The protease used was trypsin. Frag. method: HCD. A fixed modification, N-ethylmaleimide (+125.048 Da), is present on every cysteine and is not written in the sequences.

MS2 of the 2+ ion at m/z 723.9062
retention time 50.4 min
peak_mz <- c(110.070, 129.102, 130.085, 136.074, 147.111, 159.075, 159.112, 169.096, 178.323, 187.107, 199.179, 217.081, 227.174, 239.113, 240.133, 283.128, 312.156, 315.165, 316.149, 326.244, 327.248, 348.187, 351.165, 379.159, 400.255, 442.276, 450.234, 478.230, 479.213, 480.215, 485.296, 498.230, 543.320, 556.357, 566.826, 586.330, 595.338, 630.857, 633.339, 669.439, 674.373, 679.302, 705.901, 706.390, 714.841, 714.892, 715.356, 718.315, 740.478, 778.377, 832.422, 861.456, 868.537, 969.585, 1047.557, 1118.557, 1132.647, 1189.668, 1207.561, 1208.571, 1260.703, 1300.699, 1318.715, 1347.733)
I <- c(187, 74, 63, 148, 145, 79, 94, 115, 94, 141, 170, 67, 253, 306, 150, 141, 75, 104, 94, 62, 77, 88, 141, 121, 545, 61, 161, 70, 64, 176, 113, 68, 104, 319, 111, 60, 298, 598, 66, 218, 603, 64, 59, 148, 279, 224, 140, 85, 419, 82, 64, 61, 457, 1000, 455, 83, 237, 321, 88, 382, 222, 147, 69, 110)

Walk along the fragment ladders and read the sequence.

The precursor appears at m/z 723.9062 with charge 2+; its neutral mass is 1445.798 Da.

Beginning at water plus a proton (19.018), read the y ions from the C-terminus:
y1 147.111: +128.093 = K
y? 400.255: +253.144 = a gap consistent with P + R
y? 556.357: +156.102 = R
y? 669.439: +113.082 = L/I
y? 740.478: +71.039 = A
y? 868.537: +128.059 = Q
y? 969.585: +101.048 = T
y? 1132.647: +163.062 = Y
y? 1189.668: +57.021 = G
y? 1260.703: +71.035 = A
y? 1347.733: +87.030 = S
Step from the final y ion to the whole peptide (MH+): 99.07 = V

Stepping through the b ions from the N-terminus, beginning from a proton (1.007):
b2 187.107: +186.100 = a gap consistent with S + V
b? 315.165: +128.058 = a gap consistent with Q, or A + G
b? 478.230: +163.065 = Y
b? 778.377: +300.147 = a gap, not read here
b? 1047.557: +269.180 = a gap consistent with L/I + R
b? 1300.699: +253.142 = a gap consistent with P + R
Whole peptide (MH+, less water) minus the last b ion: 128.10 = K

Reading, N- to C-terminus: VSAGYTQALR(253.142 Da)K (unresolved stretches are given as masses). L stands for leucine or isoleucine, which have the same mass.

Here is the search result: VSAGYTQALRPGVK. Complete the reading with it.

PGV accounts for the 253.142 gap (calc. 253.143).
Its calculated mass is 1445.799 Da, and the precursor gives 1445.798.

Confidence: very high, 99%
Fragment annotation: 147.111: y1; 400.255: y4; 556.357: y5; 669.439: y6; 740.478: y7; 868.537: y8; 969.585: y9; 485.296: y9++; 1132.647: y10; 566.826: y10++; 1189.668: y11; 595.338: y11++; 1260.703: y12; 630.857: y12++; 1347.733: y13; 674.373: y13++; 187.107: b2; 315.165: b4; 478.230: b5; 778.377: b8; 1047.557: b10; 1300.699: b13; 129.102: y1-H2O; 130.085: y1-NH3; 586.330: y11-H2O++; 169.096: b2-H2O; 240.133: b3-H2O; 159.112: a2; 450.234: a5; 159.075: int SA; 379.159: int SAGY; 136.074: Y immonium